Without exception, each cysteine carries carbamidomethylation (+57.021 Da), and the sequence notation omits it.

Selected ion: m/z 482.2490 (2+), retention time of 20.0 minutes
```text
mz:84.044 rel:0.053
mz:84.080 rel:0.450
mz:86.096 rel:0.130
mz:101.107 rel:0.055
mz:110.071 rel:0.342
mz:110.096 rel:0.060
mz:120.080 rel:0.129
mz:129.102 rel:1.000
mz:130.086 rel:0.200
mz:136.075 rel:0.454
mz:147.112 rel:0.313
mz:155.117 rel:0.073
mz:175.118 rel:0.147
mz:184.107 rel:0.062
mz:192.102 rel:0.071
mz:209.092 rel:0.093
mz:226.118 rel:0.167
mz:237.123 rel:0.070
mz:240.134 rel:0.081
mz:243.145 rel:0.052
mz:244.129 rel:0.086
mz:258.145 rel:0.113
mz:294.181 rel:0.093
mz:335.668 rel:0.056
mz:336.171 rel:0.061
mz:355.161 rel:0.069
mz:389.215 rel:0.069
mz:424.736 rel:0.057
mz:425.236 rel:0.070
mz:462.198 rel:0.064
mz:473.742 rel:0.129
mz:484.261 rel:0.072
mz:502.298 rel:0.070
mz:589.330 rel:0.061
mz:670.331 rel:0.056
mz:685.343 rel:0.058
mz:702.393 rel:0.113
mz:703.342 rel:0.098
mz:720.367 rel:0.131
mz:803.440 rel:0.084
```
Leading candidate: DKW(diox)LNQK
ID confidence: strong, 90%
Mods: dioxidation on W3 | Molecular formula: C42H66N12O14 | Calculated monoisotopic mass: 962.4821 Da | Mass error: +1.4 ppm | Precursor neutral mass: 962.483 Da | Order taken from the database: N5-Q6
Fragment matches: 84.04 [immonium Q-NH3] | 84.08 [immonium K-NH3] | 86.10 [immonium L/I] | 101.11 [immonium K] | 129.10 [y1-H2O] | 130.09 [y1-NH3] | 147.11 [y1] | 226.12 [b2-H2O] | 244.13 [b2] | 258.15 [y2-NH3] | 389.22 [y3] | 424.74 [y6²⁺] | 462.20 [b3] | 502.30 [y4] | 703.34 [y5-NH3] | 720.37 [y5]

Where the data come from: The sample material stems from Prevotella intermedia ATCC 25611 = DSM 20706. Sample conditions: strain: ATCC 25611; medium: brain-heart infusion and tryptic soy broth with hemin, vitamin K and cysteine; time: 24 h growth. enzyme=trypsin. Acquisition instrument: Orbitrap Fusion Lumos.